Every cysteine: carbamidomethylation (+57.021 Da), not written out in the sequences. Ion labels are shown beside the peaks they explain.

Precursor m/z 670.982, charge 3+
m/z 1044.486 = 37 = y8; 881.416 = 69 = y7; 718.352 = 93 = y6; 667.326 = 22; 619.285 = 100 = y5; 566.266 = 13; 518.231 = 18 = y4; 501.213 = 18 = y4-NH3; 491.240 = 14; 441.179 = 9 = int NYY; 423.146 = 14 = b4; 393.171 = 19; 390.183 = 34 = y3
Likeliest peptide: GSYDFLGLNYYVTQYAH
Certainty: 90%
Explained intensity: 85%; Order not fixed by the main ion series: G1-D4, F5-N9, Y15-H17

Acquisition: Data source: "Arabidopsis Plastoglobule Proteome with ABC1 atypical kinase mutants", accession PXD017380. Sample species: Arabidopsis thaliana. Sample conditions: strain: Col-0; time: 2.5 weeks growth; medium: soil, 16 hour photoperiod. The peptides result from digestion with trypsin. Which instrument? Q Exactive.